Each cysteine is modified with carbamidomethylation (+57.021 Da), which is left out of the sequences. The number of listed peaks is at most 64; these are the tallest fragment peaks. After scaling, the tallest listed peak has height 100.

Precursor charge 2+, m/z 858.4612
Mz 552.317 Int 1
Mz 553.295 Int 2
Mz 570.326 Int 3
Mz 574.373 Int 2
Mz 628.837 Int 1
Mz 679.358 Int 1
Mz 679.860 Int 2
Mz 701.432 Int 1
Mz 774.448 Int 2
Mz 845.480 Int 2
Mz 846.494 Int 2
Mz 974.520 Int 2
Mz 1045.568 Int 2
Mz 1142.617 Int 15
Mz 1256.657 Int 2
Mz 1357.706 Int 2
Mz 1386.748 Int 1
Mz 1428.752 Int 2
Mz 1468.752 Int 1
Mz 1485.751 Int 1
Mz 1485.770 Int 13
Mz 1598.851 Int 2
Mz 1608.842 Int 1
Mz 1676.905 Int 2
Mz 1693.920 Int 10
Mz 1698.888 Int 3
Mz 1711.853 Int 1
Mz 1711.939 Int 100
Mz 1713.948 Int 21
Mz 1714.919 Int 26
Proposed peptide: VTEYSANHIIIATGAR
Reliability: about even, 60%
Peak identities: 570.326 (y6-H2O) | 701.432 (y7) | 1386.748 (y13) | 1598.851 (y15-H2O)

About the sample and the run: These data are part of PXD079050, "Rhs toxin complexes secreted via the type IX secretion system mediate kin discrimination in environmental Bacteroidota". The sample is from Chryseobacterium nematophagum. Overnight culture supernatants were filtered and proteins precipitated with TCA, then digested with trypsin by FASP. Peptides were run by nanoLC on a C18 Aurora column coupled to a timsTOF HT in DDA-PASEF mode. Recorded for this sample: material: culture supernatant (secreted proteins); time: overnight culture; extract: TCA precipitation. Proteolysis: trypsin. Spectra from timsTOF HT.